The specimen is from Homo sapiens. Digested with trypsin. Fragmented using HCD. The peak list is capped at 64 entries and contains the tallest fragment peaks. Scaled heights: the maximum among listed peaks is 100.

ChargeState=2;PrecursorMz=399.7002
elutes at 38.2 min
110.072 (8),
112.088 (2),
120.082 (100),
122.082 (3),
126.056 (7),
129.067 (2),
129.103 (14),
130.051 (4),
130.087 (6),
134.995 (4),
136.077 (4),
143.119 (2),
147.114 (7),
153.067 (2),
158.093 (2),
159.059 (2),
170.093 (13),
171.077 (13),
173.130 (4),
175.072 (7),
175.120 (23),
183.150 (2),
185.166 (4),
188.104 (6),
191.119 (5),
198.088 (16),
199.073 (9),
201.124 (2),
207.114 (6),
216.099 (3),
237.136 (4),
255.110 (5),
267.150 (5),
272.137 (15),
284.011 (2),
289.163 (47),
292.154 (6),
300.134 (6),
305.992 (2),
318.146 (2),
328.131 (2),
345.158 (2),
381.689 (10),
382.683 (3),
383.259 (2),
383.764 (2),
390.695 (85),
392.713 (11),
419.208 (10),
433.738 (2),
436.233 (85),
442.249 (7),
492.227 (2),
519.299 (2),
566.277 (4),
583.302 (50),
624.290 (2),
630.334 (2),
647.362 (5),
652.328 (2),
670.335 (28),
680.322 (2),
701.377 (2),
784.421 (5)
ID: QSFFNR
ID confidence: very high, 99%
Alternatives: none in contention
Molecular formula: C36H51N11O10 | Theoretical neutral mass: 797.3820 Da | Share of listed intensity explained: 71% | Bond coverage: 5 of 5 | Precursor neutral mass: 797.386 Da
Fragment ions:
112.088: immonium R-NH3
120.082: immonium F
158.093: y1-NH3
175.120: y1
188.104: a2
198.088: b2-H2O
199.073: b2-NH3
216.099: b2
272.137: y2-NH3
289.163: y2
292.154: y4++
345.158: b3-H2O
390.695: precursor-H2O++
419.208: y3-NH3
436.233: y3
492.227: b4-H2O
566.277: y4-NH3
583.302: y4
652.328: y5-H2O
670.335: y5